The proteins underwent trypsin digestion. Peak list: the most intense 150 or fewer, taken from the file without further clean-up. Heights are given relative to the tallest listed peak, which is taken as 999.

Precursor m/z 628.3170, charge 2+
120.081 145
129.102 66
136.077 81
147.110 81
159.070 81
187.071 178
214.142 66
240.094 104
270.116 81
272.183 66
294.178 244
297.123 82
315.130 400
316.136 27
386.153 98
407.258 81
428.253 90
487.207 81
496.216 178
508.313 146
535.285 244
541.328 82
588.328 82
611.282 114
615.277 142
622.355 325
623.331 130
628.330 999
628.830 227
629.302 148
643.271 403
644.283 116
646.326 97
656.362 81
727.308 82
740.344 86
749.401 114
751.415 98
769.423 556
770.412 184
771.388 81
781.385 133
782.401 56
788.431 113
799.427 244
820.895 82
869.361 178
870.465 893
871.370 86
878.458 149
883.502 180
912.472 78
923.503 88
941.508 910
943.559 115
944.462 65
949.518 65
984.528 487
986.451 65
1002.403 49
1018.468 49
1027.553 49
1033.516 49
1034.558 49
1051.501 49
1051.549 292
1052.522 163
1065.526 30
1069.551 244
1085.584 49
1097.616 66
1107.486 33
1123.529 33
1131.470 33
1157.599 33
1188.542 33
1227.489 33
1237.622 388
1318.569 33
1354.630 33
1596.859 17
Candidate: GEQATFNTLFK
How sure: 0.99
Modifications: none
Elemental formula: C57H86N14O18
Monoisotopic mass: 1254.6245 Da
Error: -4.0 ppm
Cleavages seen: 9 of 10
Neutral mass: 1254.619 Da
Order taken from the database: G1-E2
Peak assignments: y_1 at 147.11 | y_2 at 294.18 | y_3 at 407.26 | y_4 at 508.31 | y_5 at 622.36 | y_6 at 769.42 | y_7 at 870.47 | y_8 at 941.51 | y_9 at 1069.55 | y_9++ at 535.29 | b_2 at 187.07 | b_3 at 315.13 | b_4 at 386.15 | b_5 at 487.21 | y_1-H2O at 129.10 | y_6-H2O at 751.42 | y_8-H2O at 923.50 | y_9-H2O at 1051.55 | y_9-NH3 at 1052.52 | b_3-H2O at 297.12 | b_9-H2O at 944.46 | a_2 at 159.07 | imm(F) at 120.08 | b_3 M+1 at 316.14